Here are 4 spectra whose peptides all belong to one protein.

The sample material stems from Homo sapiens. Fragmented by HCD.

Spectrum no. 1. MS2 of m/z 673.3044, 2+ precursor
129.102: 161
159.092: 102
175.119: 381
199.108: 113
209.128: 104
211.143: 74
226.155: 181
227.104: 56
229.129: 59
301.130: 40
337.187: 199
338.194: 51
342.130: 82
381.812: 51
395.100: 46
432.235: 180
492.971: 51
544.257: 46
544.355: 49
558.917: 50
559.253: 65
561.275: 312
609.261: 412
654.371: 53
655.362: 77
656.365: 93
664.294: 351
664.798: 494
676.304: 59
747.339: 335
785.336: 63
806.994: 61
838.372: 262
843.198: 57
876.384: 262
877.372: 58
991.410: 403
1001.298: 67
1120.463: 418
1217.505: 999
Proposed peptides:
1) KPEDEADEWAR, 0.99
Peak labels: 159.092 Imm-W | 175.119 y1 | 199.108 internal PE-CO | 209.128 b2-NH3 | 226.155 b2 | 227.104 internal PE | 229.129 y2-NH3 | 337.187 b3-H2O | 342.130 internal PED | 432.235 y3 | 544.257 y4-NH3 | 561.275 y4 | 609.261 y10^2 | 664.294 precursor-H2O^2 | 664.798 precursor-NH3^2 | 676.304 y5 | 747.339 y6 | 785.336 b7 | 876.384 y7 | 991.410 y8 | 1120.463 y9 | 1217.505 y10

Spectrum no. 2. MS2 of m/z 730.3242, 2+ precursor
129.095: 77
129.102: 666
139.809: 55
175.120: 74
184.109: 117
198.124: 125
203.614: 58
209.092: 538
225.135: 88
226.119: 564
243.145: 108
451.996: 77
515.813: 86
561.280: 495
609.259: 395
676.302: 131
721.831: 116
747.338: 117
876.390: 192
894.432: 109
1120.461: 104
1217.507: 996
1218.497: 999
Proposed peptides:
1) NKPEDEADEWAR, 0.99
Peak labels: 175.120 y1 | 225.135 b2-H2O | 226.119 b2-NH3 | 243.145 b2 | 561.280 y4 | 609.259 y10^2 | 676.302 y5 | 747.338 y6 | 876.390 y7 | 1120.461 y9 | 1217.507 y10

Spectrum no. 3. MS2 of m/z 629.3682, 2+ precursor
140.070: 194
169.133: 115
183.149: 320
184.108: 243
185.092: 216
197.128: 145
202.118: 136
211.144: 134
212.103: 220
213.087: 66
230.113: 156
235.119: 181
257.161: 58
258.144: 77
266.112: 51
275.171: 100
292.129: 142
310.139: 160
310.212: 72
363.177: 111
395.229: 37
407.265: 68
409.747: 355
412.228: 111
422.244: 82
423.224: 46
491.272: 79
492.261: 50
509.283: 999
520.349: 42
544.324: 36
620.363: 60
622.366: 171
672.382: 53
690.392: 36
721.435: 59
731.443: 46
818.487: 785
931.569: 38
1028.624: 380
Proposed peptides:
1) QTPLPVIPHQK, 0.99
Peak labels: 169.133 internal PV-CO | 183.149 internal PL-CO | 197.128 internal PV | 202.118 a2 | 211.144 internal PL | 212.103 b2-H2O | 213.087 b2-NH3 | 230.113 b2 | 235.119 internal PH | 257.161 y2-H2O | 258.144 y2-NH3 | 275.171 y2 | 310.139 b3-NH3 | 310.212 internal LPV | 363.177 internal PHQ | 407.265 internal PLPV | 409.747 y7^2 | 412.228 y3 | 422.244 b4-H2O | 423.224 b4-NH3 | 491.272 y4-H2O | 492.261 y4-NH3 | 509.283 y4 | 520.349 internal PLPVI | 544.324 internal PVIPH | 620.363 precursor-H2O^2 | 622.366 y5 | 672.382 internal PVIPHQ | 721.435 y6 | 731.443 b7-H2O | 818.487 y7 | 931.569 y8 | 1028.624 y9

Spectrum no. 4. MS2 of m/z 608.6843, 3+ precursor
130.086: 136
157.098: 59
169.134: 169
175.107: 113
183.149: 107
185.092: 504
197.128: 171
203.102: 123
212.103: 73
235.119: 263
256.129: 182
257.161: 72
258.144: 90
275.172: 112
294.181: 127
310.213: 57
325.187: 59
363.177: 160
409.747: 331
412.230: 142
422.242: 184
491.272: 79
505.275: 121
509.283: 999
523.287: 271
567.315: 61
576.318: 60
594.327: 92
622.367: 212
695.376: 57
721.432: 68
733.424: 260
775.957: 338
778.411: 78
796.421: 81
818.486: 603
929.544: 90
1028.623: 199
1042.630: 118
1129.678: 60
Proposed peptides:
1) TTAPPVQTPLPVIPHQK, 0.99
Peak labels: 130.086 y1-NH3 | 169.134 internal PV-CO | 175.107 a2 | 185.092 b2-H2O | 197.128 internal PV | 203.102 b2 | 235.119 internal PH | 256.129 b3-H2O | 257.161 y2-H2O | 258.144 y2-NH3 | 275.172 y2 | 294.181 internal PPV | 310.213 internal LPV | 325.187 internal PVQ | 363.177 internal PHQ | 409.747 y7^2 | 412.230 y3 | 422.242 internal PPVQ | 491.272 y4-H2O | 509.283 y4 | 523.287 internal PPVQT | 567.315 b6 | 622.367 y5 | 695.376 b7 | 721.432 y6 | 775.957 y14^2 | 778.411 b8-H2O | 796.421 b8 | 818.486 y7 | 1028.623 y9 | 1129.678 y10

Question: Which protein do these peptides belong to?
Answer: LIM domain-binding protein 3 (LDB3, O75112).

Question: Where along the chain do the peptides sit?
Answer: TTAPPVQTPLPVIPHQK (91-107), QTPLPVIPHQK (97-107), NKPEDEADEWAR (254-265), KPEDEADEWAR (255-265).

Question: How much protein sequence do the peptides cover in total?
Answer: Sequence coverage is 4% (29 of 727 residues).